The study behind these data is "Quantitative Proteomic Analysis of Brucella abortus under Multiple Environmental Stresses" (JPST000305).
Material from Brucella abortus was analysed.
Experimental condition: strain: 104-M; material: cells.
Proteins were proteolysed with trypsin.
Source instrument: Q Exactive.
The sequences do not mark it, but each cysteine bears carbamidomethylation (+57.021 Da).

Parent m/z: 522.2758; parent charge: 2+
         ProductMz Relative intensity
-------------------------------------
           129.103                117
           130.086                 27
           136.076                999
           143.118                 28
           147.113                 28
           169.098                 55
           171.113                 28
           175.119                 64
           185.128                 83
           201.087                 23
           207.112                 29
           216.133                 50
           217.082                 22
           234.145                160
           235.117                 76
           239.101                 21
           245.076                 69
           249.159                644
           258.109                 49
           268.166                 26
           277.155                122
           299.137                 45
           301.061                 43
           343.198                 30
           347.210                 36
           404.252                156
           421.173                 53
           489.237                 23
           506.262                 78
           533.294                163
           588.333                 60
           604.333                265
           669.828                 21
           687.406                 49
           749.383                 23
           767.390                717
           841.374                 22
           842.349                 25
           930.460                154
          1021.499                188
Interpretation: LYYAEGLSK
Match confidence: firm
PTMs: none
Formula: C49H74N10O15
Explained intensity: 78%
Order taken from the database: G6-L7
Peak annotations:
y1-H2O: 129.103
y1-NH3: 130.086
imm. Y: 136.076
internal GL-CO: 143.118
y1: 147.113
internal GL: 171.113
internal AE: 201.087
y2-H2O: 216.133
y2: 234.145
a2: 249.159
internal AEG: 258.109
b2: 277.155
y4: 404.252
internal YAEG: 421.173
y5: 533.294
y6: 604.333
y7-H2O: 749.383
y7: 767.390
y8: 930.460